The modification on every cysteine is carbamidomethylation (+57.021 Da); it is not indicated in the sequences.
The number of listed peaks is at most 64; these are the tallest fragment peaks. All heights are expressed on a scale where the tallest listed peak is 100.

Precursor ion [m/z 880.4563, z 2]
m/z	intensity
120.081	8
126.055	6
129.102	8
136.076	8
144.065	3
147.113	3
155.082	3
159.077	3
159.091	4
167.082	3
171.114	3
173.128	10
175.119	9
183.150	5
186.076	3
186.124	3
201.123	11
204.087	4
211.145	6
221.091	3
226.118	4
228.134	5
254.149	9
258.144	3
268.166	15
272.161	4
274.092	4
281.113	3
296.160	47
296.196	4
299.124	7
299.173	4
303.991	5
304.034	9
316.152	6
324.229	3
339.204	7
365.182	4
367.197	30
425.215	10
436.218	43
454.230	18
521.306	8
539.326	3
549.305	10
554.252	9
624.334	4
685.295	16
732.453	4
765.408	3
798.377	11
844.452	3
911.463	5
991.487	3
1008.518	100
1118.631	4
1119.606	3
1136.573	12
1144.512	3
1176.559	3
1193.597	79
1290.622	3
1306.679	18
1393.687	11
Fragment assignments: y1 +R 175.12, y3 +SY 425.22, y4 +E 554.25, y5 +M 685.30, y6 +L 798.38, y7 +L 911.46, y8 +P 1008.52, y9 +Q 1136.57, y10 +G 1193.60, y11 +I 1306.68, b3 +(pyro)-QAL 296.16, b4 +A 367.20, b5 +S 454.23, b7 +IG 624.33, y8-NH3 991.49, y10-NH3 1176.56, b5-H2O 436.22, b6-H2O 549.31, a2 155.08, a3 268.17, a4 339.20, internal-AS 159.08, internal-IG 171.11, internal-SI-CO 173.13, internal-PL-CO 183.15, internal-SI 201.12, internal-PL 211.15, internal-QP 226.12, internal-LAS-H2O 254.15, internal-SIG 258.14, internal-LAS 272.16, internal-IGQ 299.17, internal-PLL 324.23, imm. Y 136.08
Possible identities:
* (pyro)-QALASIGQPLLMESYR (99%)
Precursor mass error: +0.3 ppm; Share of listed intensity explained: 79%; Order not fixed by the main ion series: Q1-L3, S14-Y15

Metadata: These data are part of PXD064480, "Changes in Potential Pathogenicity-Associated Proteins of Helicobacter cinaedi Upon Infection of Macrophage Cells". Source organism: Helicobacter cinaedi CCUG 18818 = ATCC BAA-847. Recorded for this sample: strain: ATCC BAA-847. Enzyme: trypsin. The measurements were made on Q Exactive HF.